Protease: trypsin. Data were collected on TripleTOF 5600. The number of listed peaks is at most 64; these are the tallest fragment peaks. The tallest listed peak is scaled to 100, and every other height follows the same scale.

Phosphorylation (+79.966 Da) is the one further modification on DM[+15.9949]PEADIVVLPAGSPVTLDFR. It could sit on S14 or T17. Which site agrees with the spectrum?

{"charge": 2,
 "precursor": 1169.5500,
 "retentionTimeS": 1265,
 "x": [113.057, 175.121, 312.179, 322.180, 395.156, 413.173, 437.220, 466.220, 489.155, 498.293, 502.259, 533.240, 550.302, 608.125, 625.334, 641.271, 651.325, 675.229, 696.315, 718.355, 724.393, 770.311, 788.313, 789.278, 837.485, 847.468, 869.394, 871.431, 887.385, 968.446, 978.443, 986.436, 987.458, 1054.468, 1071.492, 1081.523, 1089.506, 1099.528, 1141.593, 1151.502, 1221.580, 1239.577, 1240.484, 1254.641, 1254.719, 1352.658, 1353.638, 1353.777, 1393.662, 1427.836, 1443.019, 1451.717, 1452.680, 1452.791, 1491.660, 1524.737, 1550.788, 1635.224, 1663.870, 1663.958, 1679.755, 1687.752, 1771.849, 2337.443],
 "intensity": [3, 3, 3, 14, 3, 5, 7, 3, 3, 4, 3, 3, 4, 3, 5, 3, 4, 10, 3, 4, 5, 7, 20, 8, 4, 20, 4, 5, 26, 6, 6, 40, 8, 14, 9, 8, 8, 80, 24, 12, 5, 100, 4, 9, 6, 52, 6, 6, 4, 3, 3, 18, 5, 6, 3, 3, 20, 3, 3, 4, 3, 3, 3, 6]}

The ion evidence from y7 at 847.468, b14 at 1491.660 and b16 at 1687.752 matches a modified S14 and not a modification on T17. Site = S14; peptide = DM[+15.9949]PEADIVVLPAGS[+79.9663]PVTLDFR.

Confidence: secure
Assigned peaks: 175.121 = y1; 437.220 = y3; 550.302 = y4; 847.468 = y7; 1071.492 = y9; 1239.577 = y11; 1352.658 = y12; 1451.717 = y13; 1550.788 = y14; 1663.870 = y15; 675.229 = b6; 788.313 = b7; 887.385 = b8; 986.436 = b9; 1099.528 = b10; 1491.660 = b14; 1687.752 = b16; 1054.468 = y9-NH3; 1141.593 = y11-H3PO4; 1221.580 = y11-H2O; 1353.777 = y13-H3PO4; 770.311 = b7-H2O; 968.446 = b9-H2O; 1081.523 = b10-H2O; 1393.662 = b14-H3PO4